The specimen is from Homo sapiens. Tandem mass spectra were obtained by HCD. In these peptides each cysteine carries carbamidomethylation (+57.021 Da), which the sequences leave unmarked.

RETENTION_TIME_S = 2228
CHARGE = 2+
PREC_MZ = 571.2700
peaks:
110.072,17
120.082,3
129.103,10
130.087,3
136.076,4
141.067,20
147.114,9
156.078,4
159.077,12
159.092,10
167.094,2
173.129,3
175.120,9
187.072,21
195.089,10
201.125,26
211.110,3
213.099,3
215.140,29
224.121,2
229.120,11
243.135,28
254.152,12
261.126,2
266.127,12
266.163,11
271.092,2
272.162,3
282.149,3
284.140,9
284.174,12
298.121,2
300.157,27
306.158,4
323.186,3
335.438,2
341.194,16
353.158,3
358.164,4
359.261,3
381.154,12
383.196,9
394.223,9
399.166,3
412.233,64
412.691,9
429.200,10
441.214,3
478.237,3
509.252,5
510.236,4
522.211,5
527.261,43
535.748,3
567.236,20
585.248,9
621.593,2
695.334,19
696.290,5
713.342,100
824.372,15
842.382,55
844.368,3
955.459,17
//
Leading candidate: ADLEWDAGHK
Reliability: high
Chemical formula: C50H72N14O17; Precursor error: +4.8 ppm; Explained intensity: 81%; Cleavages seen: 9 of 9; Source protein: Metal-response element-binding transcription factor 2 (MTF2, Q9Y483); Position in protein: 187-196; Protein's organism: Homo sapiens; Observed mass: 1140.525 Da; Order not fixed by the main ion series: none
Annotation: 713.342 is y6; 412.233 is y4; 842.382 is y7; 527.261 is y5; 215.140 is internal LE-CO; 243.135 is internal LE; 300.157 is b3; 201.125 is internal DL-CO; 187.072 is b2; 695.334 is y6-H2O; 955.459 is y8; 110.072 is immonium H; 341.194 is y3; 824.372 is y7-H2O; 266.127 is internal AGH; 284.174 is y2; 159.077 is a2; 381.154 is internal DAGH; 229.120 is internal DL; 266.163 is y2-H2O; 159.092 is immonium W; 129.103 is y1-H2O; 195.089 is internal GH; 429.200 is b4; 412.691 is y7-H2O(2+); 147.114 is y1; 394.223 is y4-H2O; 509.252 is y5-H2O; 358.164 is internal DLE; 510.236 is y5-NH3; 478.237 is y8(2+); 323.186 is y3-H2O; 272.162 is a3; 130.087 is y1-NH3; 282.149 is b3-H2O; 535.748 is y9(2+); 167.094 is internal GH-CO